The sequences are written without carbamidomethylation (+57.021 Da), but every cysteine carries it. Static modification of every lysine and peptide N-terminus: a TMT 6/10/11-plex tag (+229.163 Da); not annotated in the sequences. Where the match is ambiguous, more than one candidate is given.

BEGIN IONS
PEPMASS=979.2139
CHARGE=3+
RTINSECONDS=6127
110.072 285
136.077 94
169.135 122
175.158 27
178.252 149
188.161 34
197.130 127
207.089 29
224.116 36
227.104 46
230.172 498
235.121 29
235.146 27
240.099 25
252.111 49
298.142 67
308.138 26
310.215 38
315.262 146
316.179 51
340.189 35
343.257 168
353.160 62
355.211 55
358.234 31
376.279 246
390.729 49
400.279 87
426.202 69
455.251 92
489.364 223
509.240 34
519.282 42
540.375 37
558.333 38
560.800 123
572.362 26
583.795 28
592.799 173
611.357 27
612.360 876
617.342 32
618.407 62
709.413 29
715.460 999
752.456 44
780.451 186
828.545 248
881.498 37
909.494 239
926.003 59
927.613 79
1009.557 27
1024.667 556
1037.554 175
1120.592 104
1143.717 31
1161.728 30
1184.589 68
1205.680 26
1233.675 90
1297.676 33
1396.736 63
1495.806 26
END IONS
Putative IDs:
1) IGPDPAEQM[Oxidation]LYVTNHPVLPELK (99%)
Mods: oxidation on M9; Chemical formula: C128[13C]8H217N29[15N]2O38S; Calculated monoisotopic mass: 2934.5931 Da; Precursor mass error: +9.1 ppm; Explained intensity: 85%; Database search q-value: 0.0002; Organism: Desulfitobacterium hafniense; Neutral mass: 2934.620 Da; Order not shown by the fragments: P3-D4, Y11-N14
Marked peaks:
376.28  y1
489.36  y2
618.41  y3
715.46  y4
358.23  y4^2
828.55  y5
927.61  y6
1024.67  y7
1161.73  y8
343.26  b1
400.28  b2
612.36  b4
709.41  b5
780.45  b6
909.49  b7
1037.55  b8
1184.59  b9
1297.68  b10
1143.72  y8-H2O
572.36  y8-H2O^2
1120.59  b9-CH4SO
1233.68  b10-CH4SO
1396.74  b11-CH4SO
1495.81  b12-CH4SO
315.26  a1
752.46  a6
881.50  a7
1009.56  a8
169.14  int. PV-CO
197.13  int. PV
224.12  int. NH-CO
227.10  int. PE
235.12  int. HP
252.11  int. NH
298.14  int. PAE
310.22  int. PVL
340.19  int. LPE
353.16  int. TNH
426.20  int. PAEQ
110.07  imm(H)
136.08  imm(Y)
230.17  cleaved tag

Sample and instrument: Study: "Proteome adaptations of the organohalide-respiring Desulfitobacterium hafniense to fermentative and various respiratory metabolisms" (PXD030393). Species of origin: Desulfitobacterium hafniense DCB-2. Digested with trypsin. Instrument: Orbitrap Fusion Lumos, HCD.